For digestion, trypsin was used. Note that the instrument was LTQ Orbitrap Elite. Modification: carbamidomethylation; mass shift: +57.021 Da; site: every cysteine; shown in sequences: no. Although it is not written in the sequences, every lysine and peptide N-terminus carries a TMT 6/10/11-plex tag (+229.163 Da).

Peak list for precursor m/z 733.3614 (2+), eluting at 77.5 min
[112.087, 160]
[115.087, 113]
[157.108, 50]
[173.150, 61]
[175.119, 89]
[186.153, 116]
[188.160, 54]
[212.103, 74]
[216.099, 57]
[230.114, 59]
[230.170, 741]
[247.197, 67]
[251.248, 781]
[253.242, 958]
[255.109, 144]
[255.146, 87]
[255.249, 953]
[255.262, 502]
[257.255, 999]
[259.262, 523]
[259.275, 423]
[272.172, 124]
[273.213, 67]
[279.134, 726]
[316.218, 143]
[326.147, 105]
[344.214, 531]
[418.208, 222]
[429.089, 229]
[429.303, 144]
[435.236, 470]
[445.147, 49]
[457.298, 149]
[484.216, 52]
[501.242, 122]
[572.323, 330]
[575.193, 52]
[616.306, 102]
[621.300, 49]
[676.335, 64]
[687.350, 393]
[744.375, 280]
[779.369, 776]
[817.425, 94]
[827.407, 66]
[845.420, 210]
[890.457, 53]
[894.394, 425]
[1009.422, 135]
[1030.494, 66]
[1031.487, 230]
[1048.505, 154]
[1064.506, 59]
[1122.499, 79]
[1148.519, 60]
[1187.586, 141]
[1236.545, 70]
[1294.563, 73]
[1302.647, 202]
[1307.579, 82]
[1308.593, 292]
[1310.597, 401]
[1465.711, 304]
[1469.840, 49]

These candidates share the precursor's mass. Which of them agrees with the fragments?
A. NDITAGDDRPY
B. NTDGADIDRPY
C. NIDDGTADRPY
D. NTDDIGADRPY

Best fit: C

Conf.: secure
Fragment matches: y2 279.134, y3 435.236, y5 621.300, y7 779.369, y8 894.394, y9 1009.422, y10 1122.499, b1 344.214, b2 457.298, b3 572.323, b4 687.350, b5 744.375, b6 845.420, b8 1031.487, b9 1187.586, y3-17 418.208, b6-18 827.407, a1 316.218, a2 429.303, a6 817.425, parent 1465.711, int. GTA-18 212.103, int. GTA 230.114, imm R-17 112.087, cleaved tag 230.170